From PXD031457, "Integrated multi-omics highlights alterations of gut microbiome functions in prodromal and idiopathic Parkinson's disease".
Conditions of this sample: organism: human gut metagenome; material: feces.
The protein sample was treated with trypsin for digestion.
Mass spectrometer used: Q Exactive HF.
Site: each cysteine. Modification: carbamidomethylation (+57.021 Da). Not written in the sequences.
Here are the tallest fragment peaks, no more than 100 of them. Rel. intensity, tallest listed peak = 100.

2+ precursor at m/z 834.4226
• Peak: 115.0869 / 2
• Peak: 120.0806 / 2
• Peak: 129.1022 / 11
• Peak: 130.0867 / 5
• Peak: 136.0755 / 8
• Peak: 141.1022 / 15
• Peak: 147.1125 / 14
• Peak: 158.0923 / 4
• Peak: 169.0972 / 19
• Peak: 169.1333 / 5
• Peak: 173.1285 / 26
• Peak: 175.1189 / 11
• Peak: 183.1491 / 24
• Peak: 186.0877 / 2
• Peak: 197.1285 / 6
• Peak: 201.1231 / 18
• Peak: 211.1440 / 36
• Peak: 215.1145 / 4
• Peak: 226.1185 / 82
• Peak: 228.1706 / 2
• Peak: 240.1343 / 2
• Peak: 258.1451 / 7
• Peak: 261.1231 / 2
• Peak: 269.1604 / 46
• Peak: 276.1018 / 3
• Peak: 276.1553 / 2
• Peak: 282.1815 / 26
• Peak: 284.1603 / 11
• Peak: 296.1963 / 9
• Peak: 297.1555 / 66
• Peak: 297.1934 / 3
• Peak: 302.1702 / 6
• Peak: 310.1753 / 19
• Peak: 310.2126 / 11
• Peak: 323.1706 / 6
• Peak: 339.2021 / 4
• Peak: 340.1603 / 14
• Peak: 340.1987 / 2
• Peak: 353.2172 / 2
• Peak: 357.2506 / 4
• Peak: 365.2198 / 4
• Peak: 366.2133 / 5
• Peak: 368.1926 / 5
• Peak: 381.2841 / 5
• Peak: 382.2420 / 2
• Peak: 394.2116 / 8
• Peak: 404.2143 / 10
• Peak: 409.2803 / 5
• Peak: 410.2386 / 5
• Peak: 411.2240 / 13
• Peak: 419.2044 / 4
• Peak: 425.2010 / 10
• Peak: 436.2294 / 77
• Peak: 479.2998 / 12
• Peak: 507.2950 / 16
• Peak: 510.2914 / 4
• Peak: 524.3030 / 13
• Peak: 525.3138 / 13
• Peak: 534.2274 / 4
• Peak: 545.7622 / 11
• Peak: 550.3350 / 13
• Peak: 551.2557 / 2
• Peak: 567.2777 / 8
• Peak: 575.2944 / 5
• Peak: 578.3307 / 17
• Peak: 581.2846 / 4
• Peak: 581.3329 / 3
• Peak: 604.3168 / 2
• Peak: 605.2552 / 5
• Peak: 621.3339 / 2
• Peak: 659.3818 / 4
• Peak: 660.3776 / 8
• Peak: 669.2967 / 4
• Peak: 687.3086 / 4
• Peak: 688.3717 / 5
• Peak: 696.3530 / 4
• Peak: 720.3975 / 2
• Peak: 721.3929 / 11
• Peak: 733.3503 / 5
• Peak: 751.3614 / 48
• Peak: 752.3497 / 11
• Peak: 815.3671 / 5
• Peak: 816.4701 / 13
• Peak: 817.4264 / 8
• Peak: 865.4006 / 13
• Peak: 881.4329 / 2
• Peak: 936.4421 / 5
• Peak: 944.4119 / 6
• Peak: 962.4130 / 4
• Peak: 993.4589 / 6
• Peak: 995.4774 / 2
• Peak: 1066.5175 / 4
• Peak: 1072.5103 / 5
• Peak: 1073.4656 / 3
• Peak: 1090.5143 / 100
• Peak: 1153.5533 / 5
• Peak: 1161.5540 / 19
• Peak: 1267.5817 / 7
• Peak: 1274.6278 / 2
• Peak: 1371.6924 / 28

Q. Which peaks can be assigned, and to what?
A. y(1)-H2O+ at 129.1022, y(1)-NH3+ at 130.0867, imm(Y) at 136.0755, a(2)+ at 141.1022, y(1)+ at 147.1125, int(AN-CO) at 158.0923, b(2)+ at 169.0972, int(PL-CO) at 183.1491, int(AN) at 186.0877, int(PL) at 211.1440, b(3)+ at 226.1185, y(2)-H2O+ at 258.1451, a(4)+ at 269.1604, y(2)+ at 276.1553, int(APL) at 282.1815, b(4)+ at 297.1555, int(GAPL) at 339.2021, int(PGAN) at 340.1603, int(APLA) at 353.2172, a(5)+ at 366.2133, b(5)+ at 394.2116, y(4)+ at 404.2143, a(6)+ at 479.2998, b(6)+ at 507.2950, y(11)++ at 545.7622, a(7)+ at 550.3350, y(5)+ at 567.2777, b(7)+ at 578.3307, y(12)++ at 581.2846, int(PSYGAE) at 605.2552, y(7)-H2O+ at 733.3503, y(7)+ at 751.3614, y(8)+ at 865.4006, y(9)+ at 936.4421, y(10)+ at 993.4589, y(11)-H2O+ at 1072.5103, y(11)+ at 1090.5143, y(12)+ at 1161.5540, y(13)+ at 1274.6278, y(14)+ at 1371.6924

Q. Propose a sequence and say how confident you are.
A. PAGAPLAPGANPSYGAEK
Reliability: confident

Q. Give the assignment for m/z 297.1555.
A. The peak at m/z 297.1555 belongs to b(4)+, i.e. the first 4 residues (PAGA), charge 1+.

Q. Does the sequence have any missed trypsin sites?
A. The peptide contains none.

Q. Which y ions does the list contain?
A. y1, y2, y4, y5, y7, y8, y9, y10, y11, y12, y13 and y14.

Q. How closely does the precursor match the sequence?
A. Taking 834.4230 as the calculated m/z, the error equals -0.5 ppm.